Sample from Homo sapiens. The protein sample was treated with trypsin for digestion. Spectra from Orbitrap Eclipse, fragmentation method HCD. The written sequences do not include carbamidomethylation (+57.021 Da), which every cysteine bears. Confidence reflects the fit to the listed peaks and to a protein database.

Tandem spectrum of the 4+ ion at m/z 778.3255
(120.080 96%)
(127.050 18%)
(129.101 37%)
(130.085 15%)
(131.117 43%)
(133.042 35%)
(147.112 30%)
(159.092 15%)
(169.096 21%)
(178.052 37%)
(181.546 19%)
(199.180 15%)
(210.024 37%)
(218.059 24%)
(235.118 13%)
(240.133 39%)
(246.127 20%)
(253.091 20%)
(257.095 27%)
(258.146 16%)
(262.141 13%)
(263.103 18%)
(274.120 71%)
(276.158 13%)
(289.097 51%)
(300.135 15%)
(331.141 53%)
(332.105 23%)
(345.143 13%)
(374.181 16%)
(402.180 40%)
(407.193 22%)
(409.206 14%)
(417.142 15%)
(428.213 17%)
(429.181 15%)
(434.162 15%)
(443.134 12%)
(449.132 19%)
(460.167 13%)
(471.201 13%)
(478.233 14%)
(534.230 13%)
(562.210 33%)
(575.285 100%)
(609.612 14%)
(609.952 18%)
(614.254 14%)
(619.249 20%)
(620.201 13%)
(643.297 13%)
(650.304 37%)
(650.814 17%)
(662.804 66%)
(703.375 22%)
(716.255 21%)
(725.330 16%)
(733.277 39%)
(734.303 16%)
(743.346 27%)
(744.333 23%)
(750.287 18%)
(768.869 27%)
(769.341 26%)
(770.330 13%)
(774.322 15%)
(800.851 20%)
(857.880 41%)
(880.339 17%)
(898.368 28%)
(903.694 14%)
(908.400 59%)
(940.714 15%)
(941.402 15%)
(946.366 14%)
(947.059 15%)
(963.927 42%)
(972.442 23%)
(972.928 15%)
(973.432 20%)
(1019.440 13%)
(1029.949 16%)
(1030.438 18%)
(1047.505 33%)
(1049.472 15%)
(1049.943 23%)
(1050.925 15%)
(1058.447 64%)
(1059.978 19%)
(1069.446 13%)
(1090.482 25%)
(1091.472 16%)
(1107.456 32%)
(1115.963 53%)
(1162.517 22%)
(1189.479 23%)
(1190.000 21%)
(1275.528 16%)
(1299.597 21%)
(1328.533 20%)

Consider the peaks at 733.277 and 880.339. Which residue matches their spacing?
Measured gap 147.062 versus residue mass 147.068: a match to phenylalanine (F).

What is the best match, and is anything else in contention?
LCGACGNFDGDQTNDWHDSQEKPAMEK
Confidence in the match: 99%

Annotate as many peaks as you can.
120.080: imm F
129.101: y1-H2O
130.085: y1-NH3
133.042: imm C(cam)
147.112: y1
159.092: imm W
169.096: PA internal
218.059: CG internal
246.127: a2
253.091: HD internal
258.146: y2-H2O
263.103: FD internal
274.120: b2
276.158: y2
289.097: CGA internal
300.135: PAM internal
331.141: b3
402.180: b4
407.193: y3
429.181: PAME internal
434.162: GNFD internal
460.167: DSQE internal
478.233: y4
534.230: y13+++
562.210: b5
575.285: y5
650.304: y11++
703.375: y6
716.255: b7-NH3
733.277: b7
743.346: y12++
800.851: y13++
857.880: y14++
880.339: b8
903.694: y23+++
908.400: y15++
963.927: y16-NH3++
972.442: y16++
1029.949: y17++
1047.505: y9
1049.943: y18-NH3++
1058.447: y18++
1107.456: y19-NH3++
1115.963: y19++
1189.479: y20++
1299.597: y11

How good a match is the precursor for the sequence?
From the calculated m/z, 778.3223, an error of +4.1 ppm follows.

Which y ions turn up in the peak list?
y1, y2, y3, y4, y5, y6, y9, y11, y12, y13, y14, y15, y16, y17, y18, y19, y20 and y23.

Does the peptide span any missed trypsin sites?
Missed cleavages: none.